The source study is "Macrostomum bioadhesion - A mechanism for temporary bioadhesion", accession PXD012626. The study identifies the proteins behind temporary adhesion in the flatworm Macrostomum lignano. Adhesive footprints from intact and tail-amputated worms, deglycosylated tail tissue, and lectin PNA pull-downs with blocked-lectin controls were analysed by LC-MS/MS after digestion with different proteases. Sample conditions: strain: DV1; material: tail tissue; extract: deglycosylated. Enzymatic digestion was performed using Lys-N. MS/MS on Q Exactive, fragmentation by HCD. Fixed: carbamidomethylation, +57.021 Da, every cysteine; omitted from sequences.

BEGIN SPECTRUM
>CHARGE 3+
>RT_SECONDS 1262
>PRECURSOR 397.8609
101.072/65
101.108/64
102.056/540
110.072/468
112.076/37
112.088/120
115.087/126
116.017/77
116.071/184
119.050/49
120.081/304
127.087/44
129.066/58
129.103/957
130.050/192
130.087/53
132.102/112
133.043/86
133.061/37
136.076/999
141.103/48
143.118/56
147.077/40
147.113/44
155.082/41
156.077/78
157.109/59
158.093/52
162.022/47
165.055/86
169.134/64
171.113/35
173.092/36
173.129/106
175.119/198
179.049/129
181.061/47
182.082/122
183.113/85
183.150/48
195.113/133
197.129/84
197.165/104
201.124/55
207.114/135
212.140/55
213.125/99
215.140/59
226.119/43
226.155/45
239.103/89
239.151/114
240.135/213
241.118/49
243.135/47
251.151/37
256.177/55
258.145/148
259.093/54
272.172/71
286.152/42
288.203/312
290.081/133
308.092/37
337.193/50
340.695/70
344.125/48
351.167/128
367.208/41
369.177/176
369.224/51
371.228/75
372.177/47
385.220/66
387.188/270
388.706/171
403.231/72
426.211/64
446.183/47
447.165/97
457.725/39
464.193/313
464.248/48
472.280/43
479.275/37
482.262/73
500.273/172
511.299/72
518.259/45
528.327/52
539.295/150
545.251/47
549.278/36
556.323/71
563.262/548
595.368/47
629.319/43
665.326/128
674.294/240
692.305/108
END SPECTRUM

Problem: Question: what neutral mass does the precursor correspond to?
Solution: Neutral mass = 3 × (m/z − 1.00728) = 1190.561 Da.

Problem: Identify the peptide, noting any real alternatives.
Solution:
#1 KEELEVREC - 99%

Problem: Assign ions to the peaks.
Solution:
  101.108 a1
  102.056 Imm-E
  112.088 Imm-R-NH3
  133.043 Imm-C(cam)
  179.049 y1
  240.135 b2-H2O
  241.118 b2-NH3
  258.145 b2
  290.081 y2-H2O
  308.092 y2
  367.208 int(EVR-H2O)
  369.177 b3-H2O
  372.177 int(EEL)
  385.220 int(EVR)
  387.188 b3
  446.183 y3-H2O
  447.165 y3-NH3
  464.193 y3
  472.280 a4
  482.262 b4-H2O
  500.273 b4
  545.251 y4-H2O
  563.262 y4
  629.319 b5
  674.294 y5-H2O
  692.305 y5

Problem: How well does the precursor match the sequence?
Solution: +0.6 ppm, based on a calculated m/z of 397.8607.